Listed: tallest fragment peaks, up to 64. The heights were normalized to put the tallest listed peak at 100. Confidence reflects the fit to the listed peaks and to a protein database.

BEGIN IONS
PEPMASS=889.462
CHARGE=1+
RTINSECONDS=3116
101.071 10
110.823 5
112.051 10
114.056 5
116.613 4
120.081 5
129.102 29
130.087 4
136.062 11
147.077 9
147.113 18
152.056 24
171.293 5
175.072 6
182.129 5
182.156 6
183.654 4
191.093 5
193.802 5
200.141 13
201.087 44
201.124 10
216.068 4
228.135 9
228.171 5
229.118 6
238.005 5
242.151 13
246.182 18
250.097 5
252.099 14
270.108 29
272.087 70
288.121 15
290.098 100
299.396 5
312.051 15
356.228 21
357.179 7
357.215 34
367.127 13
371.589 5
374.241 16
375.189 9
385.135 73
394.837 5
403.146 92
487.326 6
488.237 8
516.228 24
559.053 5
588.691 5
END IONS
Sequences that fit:
1. (ac)-ASSDIQVK | secure
Explained intensity: 64%; Observed mass: 888.455 Da; Order not fixed by the main ion series: none
Fragment assignments:
- Q immonium, 101.071
- b1, 114.056
- y1-H2O, 129.102
- y1, 147.113
- b2, 201.087
- y2-H2O, 228.171
- y2, 246.182
- SSD-H2O internal, 272.087
- b3, 288.121
- SSD internal, 290.098
- y3-H2O, 356.228
- DIQ internal, 357.179
- y3, 374.241
- b4-H2O, 385.135
- b4, 403.146
- y4, 487.326
- a5, 488.237
- b5, 516.228

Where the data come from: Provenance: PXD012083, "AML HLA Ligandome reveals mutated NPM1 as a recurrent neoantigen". Source species: Homo sapiens. Recorded for this sample: material: peripheral blood mononuclear cells; clinical group: acute myeloid leukemia; extract: HLA-bound peptides (immunoprecipitation). Data were acquired on peptides that had not been treated with a protease. Fragmentation = HCD.